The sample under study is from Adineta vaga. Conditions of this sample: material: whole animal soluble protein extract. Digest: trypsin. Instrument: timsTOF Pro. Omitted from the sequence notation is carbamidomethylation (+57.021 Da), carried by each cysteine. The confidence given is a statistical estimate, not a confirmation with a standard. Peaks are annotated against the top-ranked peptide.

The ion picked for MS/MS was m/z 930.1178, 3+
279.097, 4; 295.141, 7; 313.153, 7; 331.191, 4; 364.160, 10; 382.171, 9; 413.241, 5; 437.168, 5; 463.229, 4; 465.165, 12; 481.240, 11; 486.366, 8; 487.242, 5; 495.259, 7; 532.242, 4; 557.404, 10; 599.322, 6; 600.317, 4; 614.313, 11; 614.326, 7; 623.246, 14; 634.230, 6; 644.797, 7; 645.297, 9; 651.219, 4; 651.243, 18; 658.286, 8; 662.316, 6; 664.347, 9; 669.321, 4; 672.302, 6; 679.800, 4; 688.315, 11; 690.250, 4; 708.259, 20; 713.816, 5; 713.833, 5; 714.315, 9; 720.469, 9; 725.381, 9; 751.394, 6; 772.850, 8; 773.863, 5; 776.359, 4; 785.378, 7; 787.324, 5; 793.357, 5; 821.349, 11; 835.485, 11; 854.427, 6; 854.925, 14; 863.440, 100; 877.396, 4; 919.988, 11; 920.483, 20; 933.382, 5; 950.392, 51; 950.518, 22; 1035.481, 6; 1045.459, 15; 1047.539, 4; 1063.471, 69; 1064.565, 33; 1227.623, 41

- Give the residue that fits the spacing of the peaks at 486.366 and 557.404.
  The gap is 71.038, which matches alanine (A), residue mass 71.037.

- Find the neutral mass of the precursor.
  2787.332 Da, the result of (m/z minus 1.00728) times 3.

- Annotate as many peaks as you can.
    279.097 b2
  295.141 int. PQS-18
  313.153 int. PQS
  413.241 int. GIEI
  437.168 a4
  465.165 b4
  486.366 y4
  557.404 y5
  614.313 y10(2+)
  623.246 a5
  651.243 b5
  662.316 int. PQSSVY
  690.250 b6-18
  708.259 b6
  720.469 y6
  793.357 a7
  821.349 b7
  835.485 y7
  854.427 y15-18(2+)
  854.925 y15-17(2+)
  863.440 y15(2+)
  919.988 y16(2+)
  920.483 y16(2+) M+1
  950.392 b8
  950.518 y8
  1035.481 a9
  1045.459 b9-18
  1047.539 y9-17
  1063.471 b9
  1064.565 y9
  1227.623 y10

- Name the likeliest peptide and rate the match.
  YDGEWGIEIPQSSVYNDDYALILK (confidence 0.99)